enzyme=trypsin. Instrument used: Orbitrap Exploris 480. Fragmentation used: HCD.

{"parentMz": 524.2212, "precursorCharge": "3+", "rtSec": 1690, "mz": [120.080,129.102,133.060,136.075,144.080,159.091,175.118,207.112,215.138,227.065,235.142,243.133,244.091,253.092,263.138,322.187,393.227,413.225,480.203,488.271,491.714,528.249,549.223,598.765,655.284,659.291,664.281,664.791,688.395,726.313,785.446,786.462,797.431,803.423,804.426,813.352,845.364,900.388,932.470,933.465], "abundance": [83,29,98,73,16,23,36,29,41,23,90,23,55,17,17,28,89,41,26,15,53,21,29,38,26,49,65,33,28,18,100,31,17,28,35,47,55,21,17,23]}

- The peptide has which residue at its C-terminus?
  Arginine [R].

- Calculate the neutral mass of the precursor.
  1569.642 Da, which is the difference m/z − 1.00728 multiplied by 3.

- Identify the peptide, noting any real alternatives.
  DQMVDHWMDHTR
Posterior probability: 99%

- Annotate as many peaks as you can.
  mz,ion
159.09,imm W
175.12,y1
207.11,y3^2
227.07,b2-NH3
244.09,b2
413.23,y3
491.71,y7^2
528.25,y4
549.22,y8^2
598.77,y9^2
655.28,y10-H2O^2
659.29,y5
664.28,y10^2
845.36,y6

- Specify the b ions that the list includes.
  b2.

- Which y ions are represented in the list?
  y1, y3, y4, y5, y6, y7, y8, y9 and y10.

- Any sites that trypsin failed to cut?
  The peptide contains none.